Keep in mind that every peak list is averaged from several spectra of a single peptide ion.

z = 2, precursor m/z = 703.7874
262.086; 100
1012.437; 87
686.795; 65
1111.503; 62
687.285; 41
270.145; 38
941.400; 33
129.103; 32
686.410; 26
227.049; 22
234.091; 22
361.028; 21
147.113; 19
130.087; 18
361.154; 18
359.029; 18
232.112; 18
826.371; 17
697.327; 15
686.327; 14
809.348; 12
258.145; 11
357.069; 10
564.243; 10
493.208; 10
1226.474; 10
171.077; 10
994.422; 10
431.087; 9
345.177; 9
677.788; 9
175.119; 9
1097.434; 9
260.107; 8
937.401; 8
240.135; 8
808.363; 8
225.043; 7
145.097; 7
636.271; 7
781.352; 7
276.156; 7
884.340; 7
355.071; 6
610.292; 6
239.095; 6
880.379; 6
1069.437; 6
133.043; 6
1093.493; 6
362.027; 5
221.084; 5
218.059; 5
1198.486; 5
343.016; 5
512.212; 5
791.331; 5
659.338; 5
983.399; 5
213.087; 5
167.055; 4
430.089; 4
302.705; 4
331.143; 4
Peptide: TC[Carbamidomethyl]VADESHAGCEK, probability 90%
Formula: C54H87N17O23S2; Share of listed intensity explained: 25%; Order not shown by the fragments: T1-C2, A4-C11
Fragment annotation:
  262.09 b2+
  129.10 y1-H2O+
  234.09 a2+
  147.11 y1+
  130.09 y1-NH3+
  361.15 b3+
  258.15 y2-H2O+
  564.24 y11-H2O++
  276.16 y2+
  133.04 C(cam) immonium
  331.14 int(C[Carbamidomethyl]VA)

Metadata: Sample origin: Escherichia coli. Frag. method: HCD.